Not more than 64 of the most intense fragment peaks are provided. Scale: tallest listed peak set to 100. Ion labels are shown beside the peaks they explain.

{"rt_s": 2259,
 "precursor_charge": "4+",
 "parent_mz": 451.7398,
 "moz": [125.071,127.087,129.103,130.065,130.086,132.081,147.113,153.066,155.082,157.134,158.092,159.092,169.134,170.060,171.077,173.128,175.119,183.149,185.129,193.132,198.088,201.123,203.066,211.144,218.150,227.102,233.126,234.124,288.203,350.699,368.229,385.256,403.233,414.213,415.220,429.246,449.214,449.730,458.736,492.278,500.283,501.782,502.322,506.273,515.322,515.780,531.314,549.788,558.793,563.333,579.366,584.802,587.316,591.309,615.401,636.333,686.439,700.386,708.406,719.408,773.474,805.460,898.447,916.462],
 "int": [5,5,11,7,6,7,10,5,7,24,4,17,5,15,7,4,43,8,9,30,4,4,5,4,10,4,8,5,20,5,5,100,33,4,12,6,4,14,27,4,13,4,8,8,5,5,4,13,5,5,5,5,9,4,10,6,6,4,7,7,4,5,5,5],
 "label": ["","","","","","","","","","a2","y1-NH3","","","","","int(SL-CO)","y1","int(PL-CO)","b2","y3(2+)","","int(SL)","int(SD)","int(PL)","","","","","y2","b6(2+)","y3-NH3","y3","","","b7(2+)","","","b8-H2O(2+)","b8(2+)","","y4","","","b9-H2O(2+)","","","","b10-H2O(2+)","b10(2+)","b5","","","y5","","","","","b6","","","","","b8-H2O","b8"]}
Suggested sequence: ALQHLHESLSTSDPLR
Confidence in the match: 0.99
PTMs: none | Formula: C77H126N24O26 | Calculated mass: 1802.9275 Da | Precursor error: +1.4 ppm | Explained intensity: 59% | Backbone bonds with an ion: 11 of 15 | Neutral mass: 1802.930 Da

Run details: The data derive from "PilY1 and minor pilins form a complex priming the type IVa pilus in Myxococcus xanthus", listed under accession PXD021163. Origin (species): Myxococcus xanthus DK 1622. Experimental condition: strain: DK1622 derivative. Cleavage enzyme: trypsin. What were the spectra measured on? Q Exactive.